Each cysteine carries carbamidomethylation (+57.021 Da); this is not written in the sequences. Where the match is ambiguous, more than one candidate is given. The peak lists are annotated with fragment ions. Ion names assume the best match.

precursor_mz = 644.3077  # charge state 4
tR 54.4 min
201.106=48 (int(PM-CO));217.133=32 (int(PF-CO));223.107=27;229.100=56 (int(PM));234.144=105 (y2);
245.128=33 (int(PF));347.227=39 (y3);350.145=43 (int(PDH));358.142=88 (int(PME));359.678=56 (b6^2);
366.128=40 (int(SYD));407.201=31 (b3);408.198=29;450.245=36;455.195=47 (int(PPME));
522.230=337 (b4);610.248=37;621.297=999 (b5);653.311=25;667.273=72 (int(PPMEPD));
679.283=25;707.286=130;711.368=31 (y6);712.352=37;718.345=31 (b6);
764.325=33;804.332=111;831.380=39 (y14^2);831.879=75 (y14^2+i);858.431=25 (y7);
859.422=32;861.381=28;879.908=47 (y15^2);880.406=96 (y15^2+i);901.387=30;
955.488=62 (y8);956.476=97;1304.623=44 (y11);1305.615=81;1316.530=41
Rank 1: RSYDVPPPPMEPDHPFYSNISK isolated at M+1
Confidence: 70%
Runners-up: RSYDVPPPPMEPDHPFYSN(+0.98)ISK (15%)

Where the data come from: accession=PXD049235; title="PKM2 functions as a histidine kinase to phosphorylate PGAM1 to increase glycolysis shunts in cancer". Biological source: Homo sapiens. Sample conditions: strain: A549; material: cells; extract: PGAM1 immunoprecipitate, in-gel digest. Digestion was done with trypsin. Peptides were fragmented with HCD and the spectra were recorded on Q Exactive HF.